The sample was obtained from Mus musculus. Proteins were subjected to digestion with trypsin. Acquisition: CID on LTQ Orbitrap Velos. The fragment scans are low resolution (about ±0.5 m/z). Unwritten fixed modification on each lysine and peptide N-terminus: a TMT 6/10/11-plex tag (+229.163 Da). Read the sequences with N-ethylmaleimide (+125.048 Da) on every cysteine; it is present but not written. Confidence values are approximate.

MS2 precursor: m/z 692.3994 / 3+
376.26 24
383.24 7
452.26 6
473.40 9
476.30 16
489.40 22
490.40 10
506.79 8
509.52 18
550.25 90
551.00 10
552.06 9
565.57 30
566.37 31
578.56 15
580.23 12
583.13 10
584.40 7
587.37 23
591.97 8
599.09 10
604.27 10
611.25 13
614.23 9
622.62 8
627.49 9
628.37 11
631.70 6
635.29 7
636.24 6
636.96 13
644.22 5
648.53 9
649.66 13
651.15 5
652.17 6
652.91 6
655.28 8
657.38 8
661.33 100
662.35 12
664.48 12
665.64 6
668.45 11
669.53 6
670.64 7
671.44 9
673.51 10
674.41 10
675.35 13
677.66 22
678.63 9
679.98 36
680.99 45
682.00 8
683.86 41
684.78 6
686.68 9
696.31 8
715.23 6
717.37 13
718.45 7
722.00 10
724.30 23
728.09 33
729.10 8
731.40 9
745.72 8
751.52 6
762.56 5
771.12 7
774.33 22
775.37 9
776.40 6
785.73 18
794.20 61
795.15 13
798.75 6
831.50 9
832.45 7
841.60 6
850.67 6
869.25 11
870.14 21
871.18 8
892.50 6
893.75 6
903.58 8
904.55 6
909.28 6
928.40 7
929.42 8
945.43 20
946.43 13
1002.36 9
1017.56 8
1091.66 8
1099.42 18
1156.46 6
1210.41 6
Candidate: ALTLFQNINNCLK (probable)
Modified residues: only the fixed ones
Elemental formula: C88[13C]8H157N21[15N]2O25S
Calculated monoisotopic mass: 2074.1651 Da
Precursor mass error: +5.4 ppm
Cleavages seen: 7 of 12
Assignments:
- 794.20: b11++
- 679.98: b10++
- 376.26: y1+
- 724.30: y9++
- 489.40: y2+
- 945.43: y5+
- 509.52: b7++
- 717.37: y3+
- 946.43: y5+ isotope
- 628.37: b4+
- 490.40: y2+ isotope
- 831.50: y4+ or y11++
- 473.40: y5++
- 686.68: prec-H2O+++
- 903.58: b6+
- 1017.56: b7+
- 718.45: y3+ isotope
- 850.67: b12++
- 452.26: b6++
- 904.55: b6+ isotope